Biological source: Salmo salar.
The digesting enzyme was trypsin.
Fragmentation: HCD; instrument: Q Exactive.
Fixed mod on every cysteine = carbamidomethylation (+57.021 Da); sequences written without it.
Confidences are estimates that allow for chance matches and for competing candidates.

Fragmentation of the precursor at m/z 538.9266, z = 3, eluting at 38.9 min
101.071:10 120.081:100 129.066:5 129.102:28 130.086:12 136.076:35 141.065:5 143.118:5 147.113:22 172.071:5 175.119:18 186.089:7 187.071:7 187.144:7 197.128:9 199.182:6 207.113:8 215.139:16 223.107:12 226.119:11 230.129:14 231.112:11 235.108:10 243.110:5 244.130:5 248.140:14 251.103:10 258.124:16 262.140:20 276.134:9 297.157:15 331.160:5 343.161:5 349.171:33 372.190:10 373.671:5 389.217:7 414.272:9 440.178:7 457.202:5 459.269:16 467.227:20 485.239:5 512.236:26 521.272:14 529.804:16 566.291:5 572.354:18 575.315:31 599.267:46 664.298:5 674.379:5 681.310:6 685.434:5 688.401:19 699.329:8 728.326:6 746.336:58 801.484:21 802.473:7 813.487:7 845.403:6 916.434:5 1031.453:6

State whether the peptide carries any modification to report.
No.

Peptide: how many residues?
Peptide length = 15 residues.

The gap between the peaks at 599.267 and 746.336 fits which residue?
It works out to 147.069, which fits phenylalanine (F) (residue mass 147.068).

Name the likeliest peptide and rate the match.
ELANGVDAVFSYSDK
Estimated confidence: 99%

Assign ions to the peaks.
120.081: immonium F, 129.102: y1-H2O, 130.086: y1-NH3, 136.076: immonium Y, 147.113: y1, 172.071: int(NG), 186.089: int(AN), 187.071: int(DA), 207.113: int(FS-CO), 215.139: a2, 223.107: int(SY-CO), 235.108: int(FS), 243.110: int(ANG), 244.130: y2-H2O, 251.103: int(SY), 262.140: y2, 331.160: y3-H2O, 343.161: int(GVDA), 349.171: y3, 373.671: y6^2, 467.227: b5-H2O, 485.239: b5, 512.236: y4, 566.291: b6-H2O, 599.267: y5, 699.329: b7, 728.326: y6-H2O, 746.336: y6, 845.403: y7, 916.434: y8
Likely interfering peptide: KTAIPYQQLLGLNR [z=3] - 175.119: y1, 414.272: b4, 459.269: y4, 572.354: y5, 685.434: y6